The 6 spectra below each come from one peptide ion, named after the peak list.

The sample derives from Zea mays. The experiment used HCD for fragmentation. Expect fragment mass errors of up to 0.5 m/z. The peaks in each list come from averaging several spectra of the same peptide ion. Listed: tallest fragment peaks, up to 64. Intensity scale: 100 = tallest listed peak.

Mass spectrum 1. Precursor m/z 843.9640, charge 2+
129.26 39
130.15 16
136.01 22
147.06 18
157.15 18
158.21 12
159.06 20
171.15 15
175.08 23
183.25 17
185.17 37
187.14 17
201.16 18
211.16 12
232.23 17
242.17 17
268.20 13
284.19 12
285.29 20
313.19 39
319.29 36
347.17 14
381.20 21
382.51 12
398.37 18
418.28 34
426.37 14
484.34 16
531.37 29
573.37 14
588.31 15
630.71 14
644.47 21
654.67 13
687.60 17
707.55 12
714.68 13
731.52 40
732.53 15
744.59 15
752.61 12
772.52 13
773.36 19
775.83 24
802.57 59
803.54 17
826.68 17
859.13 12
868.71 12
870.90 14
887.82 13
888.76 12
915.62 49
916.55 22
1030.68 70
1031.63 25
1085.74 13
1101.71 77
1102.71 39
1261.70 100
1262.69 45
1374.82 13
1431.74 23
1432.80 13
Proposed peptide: LAAGLC[+57.0215]ADLASLIVSGR (prob. 0.99)
Modified residues: carbamidomethylation on C6
Molecular formula: C72H127N21O23S
Share of listed intensity explained: 62%
Order not fixed by the main ion series: L1-A2
Assignments: 157.15 a(2) or y(1)-H2O | 175.08 y(1) | 185.17 b(2) | 232.23 y(2) | 285.29 a(4) | 313.19 b(4) | 319.29 y(3) | 398.37 a(5) | 418.28 y(4) | 426.37 b(5) | 531.37 y(5) | 644.47 y(6) | 731.52 y(7) | 732.53 y(7) iso1 | 772.52 b(8) | 802.57 y(8) | 803.54 y(8) iso1 | 915.62 y(9) | 916.55 y(9) iso1 | 1030.68 y(10) | 1031.63 y(10) iso1 | 1101.71 y(11) | 1102.71 y(11) iso1 | 1261.70 y(12) | 1262.69 y(12) iso1 | 1374.82 y(13) | 1431.74 y(14) | 1432.80 y(14) iso1

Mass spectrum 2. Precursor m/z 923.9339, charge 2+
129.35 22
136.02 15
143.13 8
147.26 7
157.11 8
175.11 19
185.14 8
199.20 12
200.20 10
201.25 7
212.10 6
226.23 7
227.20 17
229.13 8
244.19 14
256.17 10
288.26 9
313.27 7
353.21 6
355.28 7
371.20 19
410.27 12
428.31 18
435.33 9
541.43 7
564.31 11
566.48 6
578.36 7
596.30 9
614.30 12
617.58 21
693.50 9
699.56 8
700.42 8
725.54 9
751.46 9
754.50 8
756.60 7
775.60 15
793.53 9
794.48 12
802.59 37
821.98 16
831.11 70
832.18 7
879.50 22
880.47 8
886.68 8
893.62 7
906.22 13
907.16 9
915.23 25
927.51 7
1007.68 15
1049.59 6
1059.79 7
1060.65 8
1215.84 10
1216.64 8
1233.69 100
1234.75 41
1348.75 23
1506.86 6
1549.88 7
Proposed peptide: GEGPGTDPEKWEELFR (prob. 0.99)
Modified residues: none
Molecular formula: C82H119N21O28
Share of listed intensity explained: 57%
Order not fixed by the main ion series: G1-E2, P8-E9, L14-F15
Assignments: 157.11 y(1)-H2O | 175.11 y(1) | 226.23 b(3)-H2O | 244.19 b(3) | 313.27 a(4) | 435.33 y(3) | 564.31 y(4) | 596.30 b(7)-H2O | 614.30 b(7) | 617.58 y(9)(2+) | 693.50 y(5) | 725.54 y(11)(2+) | 793.53 y(13)-H2O(2+) | 802.59 y(13)(2+) | 821.98 y(14)-H2O(2+) | 831.11 y(14)(2+) | 879.50 y(6) | 880.47 y(6) iso1 | 915.23 prec-H2O(2+) | 1007.68 y(7) | 1233.69 y(9) | 1234.75 y(9) iso1 | 1348.75 y(10) | 1506.86 y(12)

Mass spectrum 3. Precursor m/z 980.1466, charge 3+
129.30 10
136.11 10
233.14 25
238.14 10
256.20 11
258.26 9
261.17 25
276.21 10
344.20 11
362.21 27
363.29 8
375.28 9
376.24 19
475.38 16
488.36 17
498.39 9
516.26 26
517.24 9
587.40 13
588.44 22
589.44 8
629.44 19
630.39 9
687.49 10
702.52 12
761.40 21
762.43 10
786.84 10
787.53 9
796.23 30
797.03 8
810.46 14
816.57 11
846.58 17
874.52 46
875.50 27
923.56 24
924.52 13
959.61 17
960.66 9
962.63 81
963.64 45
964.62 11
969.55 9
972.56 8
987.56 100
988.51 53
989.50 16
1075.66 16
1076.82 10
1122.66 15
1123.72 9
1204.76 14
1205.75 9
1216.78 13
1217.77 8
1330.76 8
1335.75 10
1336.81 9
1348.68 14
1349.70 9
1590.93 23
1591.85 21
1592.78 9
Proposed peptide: HAM[+15.9949]FEELLPYTPGTMEIPYDVLVEK (prob. 0.99)
Modified residues: oxidation on M3
Molecular formula: C135H204N28O41S2
Share of listed intensity explained: 60%
Order not fixed by the main ion series: H1-E6, P9-Y10, P12-T14, P18-Y19, E24-K25
Assignments: 136.11 immonium Y | 258.26 y(2)-H2O | 276.21 y(2) | 375.28 y(3) | 488.36 y(4) | 587.40 y(5) | 702.52 y(6) | 761.40 b(6) | 762.43 b(6) iso1 | 796.23 y(14)(2+) | 846.58 y(15)(2+) | 874.52 b(7) | 875.50 b(7) iso1 | 923.56 b(16)-H2O(2+) | 962.63 y(8) | 963.64 y(8) iso1 | 969.55 b(8)-H2O | 987.56 b(8) | 988.51 b(8) iso1 | 1075.66 y(9) | 1076.82 y(9) iso1 | 1204.76 y(10) | 1205.75 y(10) iso1 | 1330.76 b(11)-H2O | 1335.75 y(11) | 1336.81 y(11) iso1 | 1348.68 b(11) | 1349.70 b(11) iso1 | 1590.93 y(14) | 1591.85 y(14) iso1

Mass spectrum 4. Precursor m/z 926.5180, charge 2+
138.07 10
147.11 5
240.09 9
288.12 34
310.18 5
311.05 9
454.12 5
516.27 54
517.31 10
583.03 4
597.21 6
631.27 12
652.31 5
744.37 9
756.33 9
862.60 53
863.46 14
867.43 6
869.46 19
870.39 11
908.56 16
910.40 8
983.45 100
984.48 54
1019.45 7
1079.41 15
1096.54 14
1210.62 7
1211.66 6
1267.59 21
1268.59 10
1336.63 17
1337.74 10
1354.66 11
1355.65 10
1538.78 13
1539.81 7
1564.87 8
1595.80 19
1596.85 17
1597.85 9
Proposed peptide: KKGPSSGNLPAALDVEIR (prob. 0.99)
Modified residues: none
Molecular formula: C80H138N24O26
Share of listed intensity explained: 82%
Order not fixed by the main ion series: P4-S5, P10-A12, V15-E16, I17-R18
Assignments: 240.09 b(2)-NH3 | 288.12 y(2) | 516.27 y(4) | 517.31 y(4) iso1 | 631.27 y(5) | 744.37 y(6) | 756.33 b(8) | 862.60 y(17)(2+) | 869.46 b(9) | 870.39 b(9) iso1 | 983.45 y(9) | 984.48 y(9) iso1 | 1019.45 b(11)-H2O | 1096.54 y(10) | 1210.62 y(11) | 1211.66 y(11) iso1 | 1267.59 y(12) | 1268.59 y(12) iso1 | 1336.63 b(14) | 1337.74 b(14) iso1 | 1354.66 y(13) | 1355.65 y(13) iso1 | 1538.78 y(15) | 1539.81 y(15) iso1 | 1564.87 b(16) | 1595.80 y(16) | 1596.85 y(16) iso1

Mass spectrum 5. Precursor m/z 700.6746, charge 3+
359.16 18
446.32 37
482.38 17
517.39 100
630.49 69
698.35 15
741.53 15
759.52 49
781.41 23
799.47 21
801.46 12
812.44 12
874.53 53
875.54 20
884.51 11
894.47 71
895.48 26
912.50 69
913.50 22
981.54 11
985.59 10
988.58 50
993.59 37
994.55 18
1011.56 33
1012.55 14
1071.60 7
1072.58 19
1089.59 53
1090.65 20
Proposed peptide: ISTQHDETVTNDEIAADLK (prob. 0.99)
Modified residues: none
Molecular formula: C87H142N24O36
Share of listed intensity explained: 80%
Order not fixed by the main ion series: I1-T8, A16-K19
Assignments: 446.32 y(4) | 517.39 y(5) | 630.49 y(6) | 741.53 y(7)-H2O | 759.52 y(7) | 874.53 y(8) | 875.54 y(8) iso1 | 884.51 a(8) | 894.47 b(8)-H2O | 912.50 b(8) | 913.50 b(8) iso1 | 988.58 y(9) | 993.59 b(9)-H2O or y(18)(2+) | 1011.56 b(9) | 1012.55 b(9) iso1 | 1071.60 y(10)-H2O | 1072.58 y(10)-NH3 | 1089.59 y(10) | 1090.65 y(10) iso1

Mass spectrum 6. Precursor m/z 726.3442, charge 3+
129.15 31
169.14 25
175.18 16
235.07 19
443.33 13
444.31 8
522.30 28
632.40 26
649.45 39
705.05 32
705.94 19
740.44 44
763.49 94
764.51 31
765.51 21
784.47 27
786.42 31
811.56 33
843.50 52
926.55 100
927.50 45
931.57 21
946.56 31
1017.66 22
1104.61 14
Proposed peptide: KPVFQDAGSSSM[+15.9949]YNQSSSLK (prob. 0.90)
Modified residues: oxidation on M12
Molecular formula: C92H145N25O34S
Share of listed intensity explained: 59%
Order not fixed by the main ion series: K1-A7, Q15-K20
Assignments: 129.15 y(1)-H2O | 632.40 y(6)-NH3 | 649.45 y(6) | 763.49 y(7) | 764.51 y(7) iso1 | 786.42 b(7) | 843.50 b(8) | 926.55 y(8) | 927.50 y(8) iso1 | 1017.66 b(10) | 1104.61 b(11)